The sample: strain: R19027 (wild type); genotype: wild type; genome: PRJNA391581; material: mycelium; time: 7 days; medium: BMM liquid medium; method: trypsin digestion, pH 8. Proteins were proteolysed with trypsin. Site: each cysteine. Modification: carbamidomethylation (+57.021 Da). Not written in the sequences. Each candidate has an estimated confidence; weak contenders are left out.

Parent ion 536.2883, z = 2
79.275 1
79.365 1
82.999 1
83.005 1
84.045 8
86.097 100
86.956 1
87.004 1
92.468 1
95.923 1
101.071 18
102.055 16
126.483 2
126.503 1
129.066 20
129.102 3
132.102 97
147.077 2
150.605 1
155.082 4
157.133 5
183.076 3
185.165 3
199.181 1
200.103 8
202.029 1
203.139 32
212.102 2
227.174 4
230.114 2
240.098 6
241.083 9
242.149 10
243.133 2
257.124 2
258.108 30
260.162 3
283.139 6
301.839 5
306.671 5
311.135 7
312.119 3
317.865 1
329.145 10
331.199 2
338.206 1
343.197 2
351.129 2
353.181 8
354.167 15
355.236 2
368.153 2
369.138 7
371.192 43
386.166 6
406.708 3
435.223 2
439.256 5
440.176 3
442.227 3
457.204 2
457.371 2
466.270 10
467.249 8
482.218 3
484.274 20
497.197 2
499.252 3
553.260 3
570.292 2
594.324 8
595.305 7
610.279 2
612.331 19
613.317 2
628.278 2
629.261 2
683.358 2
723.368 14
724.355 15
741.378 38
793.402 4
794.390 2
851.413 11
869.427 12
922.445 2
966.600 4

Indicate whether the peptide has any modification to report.
No, there is none to report.

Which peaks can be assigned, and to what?
132.102,y1
203.139,y2
260.162,y3
331.199,y4
258.108,b2
371.192,b3
484.274,b4
612.331,b5
741.378,b6
869.427,b8
242.149,y3-H2O
442.227,y5-H2O
570.292,y6-H2O
240.098,b2-H2O
241.083,b2-NH3
353.181,b3-H2O
354.167,b3-NH3
466.270,b4-H2O
467.249,b4-NH3
594.324,b5-H2O
595.305,b5-NH3
723.368,b6-H2O
724.355,b6-NH3
794.390,b7-H2O
851.413,b8-H2O
922.445,b9-H2O
101.071,a1
230.114,a2
343.197,a3
129.066,internal AG
199.181,internal LL-CO
200.103,internal AGA
227.174,internal LL
243.133,internal EL
311.135,internal QEA-H2O
329.145,internal QEA
355.236,internal LLQ
386.166,internal QEAG
84.045,imm(E-H2O)
86.097,imm(L/I)
102.055,imm(E)

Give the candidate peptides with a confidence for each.
QELLQEAGAL [secure]

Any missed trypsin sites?
Count: 0.

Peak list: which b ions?
b2, b3, b4, b5, b6 and b8.

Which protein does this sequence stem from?
Glutaredoxin domain-containing protein (SMACR_03922, A0A8S9A1F4), residues 187 to 196.